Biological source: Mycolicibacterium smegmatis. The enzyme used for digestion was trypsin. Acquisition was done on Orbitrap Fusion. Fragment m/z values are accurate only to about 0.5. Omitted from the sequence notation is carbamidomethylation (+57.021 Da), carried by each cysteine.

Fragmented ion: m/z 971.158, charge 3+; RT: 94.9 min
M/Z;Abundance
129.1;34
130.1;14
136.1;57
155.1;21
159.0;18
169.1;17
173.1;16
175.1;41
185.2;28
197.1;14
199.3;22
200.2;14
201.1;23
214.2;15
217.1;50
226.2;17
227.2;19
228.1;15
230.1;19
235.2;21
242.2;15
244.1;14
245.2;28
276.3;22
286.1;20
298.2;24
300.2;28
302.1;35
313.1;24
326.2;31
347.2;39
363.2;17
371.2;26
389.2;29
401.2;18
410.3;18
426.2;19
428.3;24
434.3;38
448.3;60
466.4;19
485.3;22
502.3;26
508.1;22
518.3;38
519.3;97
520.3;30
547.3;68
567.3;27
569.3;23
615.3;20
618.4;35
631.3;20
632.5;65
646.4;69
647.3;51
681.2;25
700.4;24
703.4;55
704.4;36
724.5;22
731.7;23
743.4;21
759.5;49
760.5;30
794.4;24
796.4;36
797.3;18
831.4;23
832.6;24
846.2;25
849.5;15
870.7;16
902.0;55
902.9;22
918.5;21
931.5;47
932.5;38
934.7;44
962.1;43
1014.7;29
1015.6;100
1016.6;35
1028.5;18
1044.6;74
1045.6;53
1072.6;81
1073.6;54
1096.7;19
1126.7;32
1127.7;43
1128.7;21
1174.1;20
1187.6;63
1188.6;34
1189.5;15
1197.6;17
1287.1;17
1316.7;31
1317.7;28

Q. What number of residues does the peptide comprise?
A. Number of residues: 29.

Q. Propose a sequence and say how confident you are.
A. GAPHALVIGDLPFGSYEDGPSQALATATR
Posterior probability: 0.99

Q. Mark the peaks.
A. b2 129.1, Y immonium 136.1, y1 175.1, b3 226.2, y2 276.3, y3 347.2, b4 363.2, b5 434.3, y4 448.3, b10++ 466.4, y5-NH3 502.3, y5 519.3, y5 iso1 520.3, b6 547.3, y6 632.5, b7 646.4, y7 703.4, b8 759.5, b8 iso1 760.5, y8 831.4, y9 918.5, b10 931.5, y18++ 934.7, y10 1015.6, y10 iso1 1016.6, b11 1044.6, b11 iso1 1045.6, y11 1072.6, y11 iso1 1073.6, y12 1187.6, y12 iso1 1188.6, y13 1316.7, y13 iso1 1317.7